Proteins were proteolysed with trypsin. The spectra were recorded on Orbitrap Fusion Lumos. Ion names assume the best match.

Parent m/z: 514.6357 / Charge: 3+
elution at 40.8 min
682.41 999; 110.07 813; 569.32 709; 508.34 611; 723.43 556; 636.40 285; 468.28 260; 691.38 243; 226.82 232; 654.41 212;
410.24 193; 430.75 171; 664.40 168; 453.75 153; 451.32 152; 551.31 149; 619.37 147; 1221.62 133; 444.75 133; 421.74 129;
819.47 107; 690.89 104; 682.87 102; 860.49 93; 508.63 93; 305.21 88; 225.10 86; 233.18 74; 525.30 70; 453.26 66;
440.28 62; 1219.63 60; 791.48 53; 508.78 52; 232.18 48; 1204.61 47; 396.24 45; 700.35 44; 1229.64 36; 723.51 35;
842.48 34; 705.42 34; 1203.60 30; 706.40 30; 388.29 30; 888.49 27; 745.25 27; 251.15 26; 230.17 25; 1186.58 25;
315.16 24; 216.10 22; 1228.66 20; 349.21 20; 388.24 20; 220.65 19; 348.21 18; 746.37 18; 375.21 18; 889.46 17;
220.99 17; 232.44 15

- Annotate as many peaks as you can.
  110.07 = imm(H) | 216.10 = SQ internal | 225.10 = HS internal | 251.15 = LH internal | 305.21 = whole tag | 410.24 = b4^2 | 421.74 = y5-18^2 | 430.75 = y5^2 | 440.28 = a1 | 444.75 = b5-18^2 | 451.32 = y1 | 453.75 = b5^2 | 468.28 = b1 | 508.34 = y2 | 508.63 = p-18^3 | 508.78 = b6-18^2 | 551.31 = b2-18 | 569.32 = b2 | 619.37 = y3-17 | 636.40 = y3 | 654.41 = a3 | 664.40 = b3-18 | 682.41 = b3 | 705.42 = y4-18 | 706.40 = y4-17 | 723.43 = y4 | 791.48 = a4 | 819.47 = b4 | 842.48 = y5-18 | 860.49 = y5 | 888.49 = b5-18

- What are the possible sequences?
  [+304.2071]-YTLHSQGK[+304.2071]
P(correct): 99%